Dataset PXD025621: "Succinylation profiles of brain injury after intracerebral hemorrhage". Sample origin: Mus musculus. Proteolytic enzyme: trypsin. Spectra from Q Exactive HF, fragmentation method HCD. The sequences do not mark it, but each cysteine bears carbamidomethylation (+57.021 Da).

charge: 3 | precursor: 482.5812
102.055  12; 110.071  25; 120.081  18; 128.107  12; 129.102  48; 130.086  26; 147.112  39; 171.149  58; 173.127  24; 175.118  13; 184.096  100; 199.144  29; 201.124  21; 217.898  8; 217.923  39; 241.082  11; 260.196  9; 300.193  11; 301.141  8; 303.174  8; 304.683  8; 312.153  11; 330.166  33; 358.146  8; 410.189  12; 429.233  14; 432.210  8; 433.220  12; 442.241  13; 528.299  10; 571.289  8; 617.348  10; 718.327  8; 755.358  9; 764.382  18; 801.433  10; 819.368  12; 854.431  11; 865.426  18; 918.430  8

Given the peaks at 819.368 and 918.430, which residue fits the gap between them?
The peaks are 99.062 apart, matching valine (V) with residue mass 99.068.

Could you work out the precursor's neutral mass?
Subtract 1.00728 from the m/z and multiply the result by 3: 1444.722 Da.

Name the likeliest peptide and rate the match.
TK(+100.02)VVVTM(+15.99)EHSAK (confidence 99%)

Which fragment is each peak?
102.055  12 Imm-E; 110.071  25 Imm-H; 120.081  18 ?; 128.107  12 ?; 129.102  48 y1-H2O; 130.086  26 y1-NH3; 147.112  39 y1; 171.149  58 ?; 173.127  24 ?; 175.118  13 ?; 184.096  100 ?; 199.144  29 ?; 201.124  21 y2-NH3; 217.898  8 ?; 217.923  39 ?; 241.082  11 ?; 260.196  9 ?; 300.193  11 int VVT; 301.141  8 ?; 303.174  8 ?; 304.683  8 ?; 312.153  11 b2-H2O; 330.166  33 b2; 358.146  8 ?; 410.189  12 y7²⁺; 429.233  14 b3; 432.210  8 ?; 433.220  12 ?; 442.241  13 y4; 528.299  10 b4; 571.289  8 y5; 617.348  10 ?; 718.327  8 y6; 755.358  9 ?; 764.382  18 ?; 801.433  10 ?; 819.368  12 y7; 854.431  11 y8-CH4SO; 865.426  18 ?; 918.430  8 y8

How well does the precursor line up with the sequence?
m/z calculated: 482.5817. Resulting error: -1.0 ppm.